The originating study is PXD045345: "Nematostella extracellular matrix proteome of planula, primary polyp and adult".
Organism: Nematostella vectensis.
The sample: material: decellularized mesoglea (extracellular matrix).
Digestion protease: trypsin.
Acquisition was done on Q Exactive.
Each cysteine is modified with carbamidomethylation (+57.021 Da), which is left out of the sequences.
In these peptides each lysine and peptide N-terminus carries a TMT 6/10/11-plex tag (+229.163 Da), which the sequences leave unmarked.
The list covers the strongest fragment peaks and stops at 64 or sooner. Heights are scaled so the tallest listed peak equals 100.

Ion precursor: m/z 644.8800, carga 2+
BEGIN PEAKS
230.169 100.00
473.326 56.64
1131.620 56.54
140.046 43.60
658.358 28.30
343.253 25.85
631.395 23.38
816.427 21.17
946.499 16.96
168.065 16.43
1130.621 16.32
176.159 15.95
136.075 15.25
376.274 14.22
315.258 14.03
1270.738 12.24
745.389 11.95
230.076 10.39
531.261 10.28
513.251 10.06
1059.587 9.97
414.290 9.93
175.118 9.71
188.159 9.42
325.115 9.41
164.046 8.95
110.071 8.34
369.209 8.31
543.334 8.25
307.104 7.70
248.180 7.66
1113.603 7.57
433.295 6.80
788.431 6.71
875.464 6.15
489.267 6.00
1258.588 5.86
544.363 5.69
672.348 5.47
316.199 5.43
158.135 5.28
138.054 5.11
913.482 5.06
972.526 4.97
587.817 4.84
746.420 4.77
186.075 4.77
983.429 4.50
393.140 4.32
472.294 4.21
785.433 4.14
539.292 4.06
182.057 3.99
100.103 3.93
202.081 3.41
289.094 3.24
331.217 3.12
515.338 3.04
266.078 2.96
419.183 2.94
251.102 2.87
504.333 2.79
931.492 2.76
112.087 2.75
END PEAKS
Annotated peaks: 230.169 -> cleaved tag, 473.326 -> y2, 658.358 -> b4, 343.253 -> b1, 631.395 -> y4, 816.427 -> b6, 946.499 -> y7, 376.274 -> y1, 315.258 -> a1, 745.389 -> b5, 414.290 -> b2, 543.334 -> b3, 788.431 -> a6, 875.464 -> y6, 544.363 -> y3, 316.199 -> y4++, 913.482 -> b7, 746.420 -> y5, 515.338 -> a3
Call: LAEDSAPK
Probability correct: 99%
Other candidates: none close
Modified residues: only the fixed ones | Elemental formula: C51[13C]8H99N11[15N]2O18 | Explained intensity: 48% | Bonds covered: 7 of 7 | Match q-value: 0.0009 | Precursor neutral mass: 1287.745 Da